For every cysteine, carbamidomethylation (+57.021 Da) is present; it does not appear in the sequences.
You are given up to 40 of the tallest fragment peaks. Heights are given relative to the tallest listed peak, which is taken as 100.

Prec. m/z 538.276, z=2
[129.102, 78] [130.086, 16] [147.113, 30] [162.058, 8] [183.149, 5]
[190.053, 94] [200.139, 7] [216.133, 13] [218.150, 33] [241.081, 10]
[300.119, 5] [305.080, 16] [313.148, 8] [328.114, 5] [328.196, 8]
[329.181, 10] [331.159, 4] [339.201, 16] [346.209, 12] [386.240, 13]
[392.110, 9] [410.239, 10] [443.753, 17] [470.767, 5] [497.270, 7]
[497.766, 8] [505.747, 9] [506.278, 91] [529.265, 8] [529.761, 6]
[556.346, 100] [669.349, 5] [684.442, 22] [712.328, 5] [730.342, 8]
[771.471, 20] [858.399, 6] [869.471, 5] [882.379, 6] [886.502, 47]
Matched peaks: 129.102: y1-H2O | 130.086: y1-NH3 | 147.113: y1 | 162.058: a1 | 190.053: b1 | 200.139: y2-H2O | 216.133: int. SK | 218.150: y2 | 241.081: b2-CH4SO | 305.080: b2 | 313.148: int. DSK-H2O | 328.114: b3-CH4SO | 328.196: y3-H2O | 329.181: y3-NH3 | 331.159: int. DSK | 339.201: int. PIQ | 346.209: y3 | 386.240: y7++ | 392.110: b3 | 410.239: int. PIQA | 443.753: y8++ | 506.278: prec-CH4SO++ | 529.265: prec-H2O++ | 529.761: prec-NH3++ | 556.346: y5 | 684.442: y6 | 712.328: b6-H2O | 730.342: b6 | 771.471: y7 | 858.399: b7 | 869.471: y8-NH3 | 886.502: y8
Candidate peptides:
1) (ac)-M(ox)DSKPIQAK, 0.99
Modified residues: acetylation on the N-terminus and oxidation on M1
Molecular formula: C45H78N12O16S
Matched intensity: 94%
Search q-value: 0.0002
Protein: Small ribosomal subunit protein eS28 (RvY_18251-1, A0A1D1W535)
Location: 1-9
Protein's organism: Ramazzottius varieornatus
Precursor neutral mass: 1074.537 Da

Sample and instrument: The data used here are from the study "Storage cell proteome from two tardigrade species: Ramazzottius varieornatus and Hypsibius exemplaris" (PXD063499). Species in the dataset: Ramazzottius varieornatus and Hypsibius exemplaris. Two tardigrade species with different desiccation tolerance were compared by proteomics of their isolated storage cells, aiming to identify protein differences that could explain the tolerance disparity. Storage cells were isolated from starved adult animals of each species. Sample details: material: storage cells; treatment: starved 48 h. Digestion: trypsin. Run on Orbitrap Exploris 480, fragmented with HCD.